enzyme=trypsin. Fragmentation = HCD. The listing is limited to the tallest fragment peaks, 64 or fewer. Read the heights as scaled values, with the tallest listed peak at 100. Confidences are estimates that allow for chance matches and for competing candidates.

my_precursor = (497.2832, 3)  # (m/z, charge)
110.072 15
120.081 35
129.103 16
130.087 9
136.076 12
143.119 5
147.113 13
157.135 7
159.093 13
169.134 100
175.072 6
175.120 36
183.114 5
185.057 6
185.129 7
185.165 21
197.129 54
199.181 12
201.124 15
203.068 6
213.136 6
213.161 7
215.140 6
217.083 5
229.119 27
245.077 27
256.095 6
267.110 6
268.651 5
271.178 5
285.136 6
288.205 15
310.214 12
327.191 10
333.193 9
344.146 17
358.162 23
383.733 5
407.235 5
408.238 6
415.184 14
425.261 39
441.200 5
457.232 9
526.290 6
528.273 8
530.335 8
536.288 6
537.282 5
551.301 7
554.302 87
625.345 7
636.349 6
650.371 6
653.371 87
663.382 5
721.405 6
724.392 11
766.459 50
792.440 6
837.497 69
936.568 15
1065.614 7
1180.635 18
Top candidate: PVIDEVALVEHLR
Assignment confidence: 0.99
Other possibilities: nothing close
Modifications: none | Chemical formula: C67H112N18O20 | Calculated mass: 1488.8300 Da | Matched intensity: 78% | Termini: one end was not made by the enzyme
Assigned peaks: y1 at 175.120, y2 at 288.205, y3 at 425.261, y3^2 at 213.136, y4 at 554.302, y5 at 653.371, y5^2 at 327.191, y6 at 766.459, y6^2 at 383.733, y7 at 837.497, y8 at 936.568, y9 at 1065.614, y10 at 1180.635, b2 at 197.129, b3 at 310.214, b7 at 724.392, y2-NH3 at 271.178, y3-NH3 at 408.238, y4-NH3 at 537.282, y4-H2O^2 at 268.651, y5-NH3 at 636.349, b4-H2O at 407.235, a2 at 169.134, int. AL-CO at 157.135, int. AL at 185.129, int. VI-CO at 185.165, int. ID-CO at 201.124, int. VI at 213.161, int. DE-CO at 217.083, int. ID at 229.119, int. DE at 245.077, int. EH at 267.110, int. DEV at 344.146, int. IDE at 358.162, int. DEVA at 415.184, int. VIDE at 457.232, immonium H at 110.072